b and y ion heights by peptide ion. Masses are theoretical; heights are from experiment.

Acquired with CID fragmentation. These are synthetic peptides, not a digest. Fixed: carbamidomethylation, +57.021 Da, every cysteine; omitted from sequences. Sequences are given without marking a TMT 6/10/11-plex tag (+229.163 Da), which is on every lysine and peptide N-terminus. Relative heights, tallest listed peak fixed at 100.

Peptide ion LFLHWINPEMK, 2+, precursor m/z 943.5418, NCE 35
343.254(20.0) b1
376.276(44.0) y1
490.323(53.0) b2
507.316(35.0) y2
573.813(1.0) y7^2
577.340(3.0) b7^2
603.407(67.0) b3
625.866(2.0) b8^2
636.359(5.0) y3
642.342(8.0) y8^2
690.387(3.0) b9^2
698.884(2.0) y9^2
733.412(100.0) y4
740.466(84.0) b4
755.908(3.0) b10^2
772.418(10.0) y10^2
847.455(85.0) y5
926.545(84.0) b5
960.539(60.0) y6
1039.629(43.0) b6
1146.618(88.0) y7
1153.672(61.0) b7
1250.725(4.0) b8
1283.677(71.0) y8
1379.767(15.0) b9
1396.761(16.0) y9
1510.808(21.0) b10
1543.829(14.0) y10

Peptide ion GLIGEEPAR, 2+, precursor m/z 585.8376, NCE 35
175.119(28.0) y1
246.156(2.0) y2
287.192(35.0) b1
301.151(5.0) y5^2
329.661(1.0) y6^2
343.209(100.0) y3
386.203(3.0) y7^2
400.276(30.0) b2
442.745(2.0) y8^2
472.251(79.0) y4
513.360(37.0) b3
570.381(40.0) b4
601.294(3.0) y5
658.315(20.0) y6
699.424(75.0) b5
771.400(16.0) y7
828.466(75.0) b6
884.484(13.0) y8
925.519(3.0) b7
996.556(20.0) b8

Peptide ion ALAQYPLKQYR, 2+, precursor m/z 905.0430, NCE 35
301.207(29.0) b1
338.182(3.0) y2
414.291(41.0) b2
466.241(8.0) y3
485.328(43.0) b3
517.321(2.0) y6^2
598.853(3.0) y7^2
613.387(65.0) b4
662.882(6.0) y8^2
672.426(8.0) b8^2
698.401(15.0) y9^2
736.456(19.0) b9^2
754.943(26.0) y10^2
776.450(53.0) b5
817.987(22.0) b10^2
823.499(10.0) y4
873.503(33.0) b6
936.583(6.0) y5
986.587(8.0) b7
1033.636(100.0) y6
1196.699(61.0) y7
1324.757(38.0) y8
1343.845(5.0) b8
1395.795(59.0) y9
1471.904(7.0) b9
1508.879(37.0) y10
1634.967(25.0) b10

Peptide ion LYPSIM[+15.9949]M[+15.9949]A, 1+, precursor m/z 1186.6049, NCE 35
343.254(9.0) b1
384.126(4.0) y3
497.210(3.0) y4
506.318(82.0) b2
603.370(4.0) b3
681.295(97.0) y6
690.402(24.0) b4
803.486(100.0) b5
844.358(74.0) y7
950.522(37.0) b6
1097.557(40.0) b7

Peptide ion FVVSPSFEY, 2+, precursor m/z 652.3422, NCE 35
311.124(16.2) y2
377.239(2.7) b1
458.192(5.4) y3
476.307(13.5) b2
575.375(89.2) b3
642.277(45.9) y5
662.407(100.0) b4
729.309(45.9) y6
828.377(13.5) y7
846.492(21.6) b6
993.561(64.8) b7
1122.603(32.4) b8

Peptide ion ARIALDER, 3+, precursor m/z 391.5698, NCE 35
175.119(8.0) y1
229.158(2.0) b2^2
285.700(1.0) b3^2
304.162(30.0) y2
377.760(2.0) b5^2
419.188(2.0) y3
435.274(100.0) b6^2
499.795(21.0) b7^2
532.273(2.0) y4

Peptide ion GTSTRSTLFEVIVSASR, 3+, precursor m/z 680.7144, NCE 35
262.151(4.3) y2
316.690(8.5) y6^2
333.188(4.3) y3
366.714(25.5) b5^2
388.239(8.5) b2
410.230(10.6) b6^2
420.220(23.4) y4
430.745(4.3) y8^2
460.754(8.5) b7^2
475.271(14.9) b3
504.280(6.4) y9^2
517.296(12.8) b8^2
519.289(40.4) y5
560.822(14.9) y10^2
576.319(25.5) b4
590.830(91.5) b9^2
611.346(27.7) y11^2
632.373(63.8) y6
655.351(85.1) b10^2
704.885(66.0) b11^2
731.441(57.5) y7
732.420(27.7) b5
761.427(100.0) b12^2
783.436(8.5) y14^2
810.962(63.8) b13^2
819.452(10.6) b6
826.952(23.4) y15^2
854.478(89.4) b14^2
860.484(34.0) y8
877.476(10.6) y16^2
889.996(19.2) b15^2
920.500(21.3) b7
933.512(53.2) b16^2
1007.552(21.3) y9
1033.584(4.3) b8
1120.636(4.3) y10
1221.684(8.5) y11
1308.716(10.6) y12
1309.695(14.9) b10

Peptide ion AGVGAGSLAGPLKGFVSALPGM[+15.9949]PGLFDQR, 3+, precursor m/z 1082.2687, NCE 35
729.409(4.5) b7
769.477(13.6) b13^2
797.988(9.1) b14^2
832.431(18.2) y7
842.493(4.5) b8
871.522(18.2) b15^2
913.530(13.6) b9
921.056(31.8) b16^2
964.572(18.2) b17^2
970.552(4.5) b10
1000.091(27.3) b18^2
1056.633(100.0) b19^2
1133.541(45.5) y10
1166.638(9.1) y20^2
1207.188(27.3) b22^2
1246.625(9.1) y11
1317.662(4.5) y12
1340.767(9.1) b25^2
1394.755(13.6) y26^2
1404.694(9.1) y13
1471.814(77.3) b27^2
1472.799(18.2) y28^2
1503.762(9.1) y14
1707.852(4.5) y16

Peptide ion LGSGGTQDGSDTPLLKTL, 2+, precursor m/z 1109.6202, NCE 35
343.254(2.0) b1
400.276(1.0) b2
487.308(3.0) b3
544.329(3.0) b4
590.407(7.0) y3
601.351(2.0) b5
702.398(4.0) b6
703.492(6.0) y4
816.576(1.0) y5
830.457(13.0) b7
837.959(1.0) y14^2
913.628(16.0) y6
938.497(2.0) y17^2
945.484(100.0) b8
993.549(22.0) b16^2
1002.505(9.0) b9
1014.676(40.0) y7
1044.073(11.0) b17^2
1089.537(2.0) b10
1129.703(3.0) y8
1204.564(36.0) b11
1216.735(3.0) y9
1273.756(93.0) y10
1305.612(5.0) b12
1388.783(14.0) y11
1515.749(5.0) b14
1516.842(4.0) y12
1617.890(1.0) y13
1628.833(6.0) b15
1674.911(2.0) y14
1731.933(1.0) y15
1818.965(1.0) y16
1875.986(5.0) y17

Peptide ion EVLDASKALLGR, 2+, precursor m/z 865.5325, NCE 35
345.224(2.0) y3
359.213(17.0) b1
458.281(17.0) b2
522.840(37.0) y8^2
529.346(6.0) y5
571.365(11.0) b3
580.353(2.0) y9^2
601.363(3.0) b7^2
636.882(12.0) b8^2
686.392(100.0) b4
693.424(14.0) b9^2
749.966(15.0) b10^2
757.429(6.0) b5
778.477(12.0) b11^2
844.461(7.0) b6
886.604(5.0) y6
973.636(9.0) y7
1044.673(93.0) y8
1159.700(20.0) y9
1201.719(5.0) b7
1272.784(24.0) y10
1371.852(14.0) y11
1385.840(6.0) b9
1498.925(5.0) b10
1555.946(7.0) b11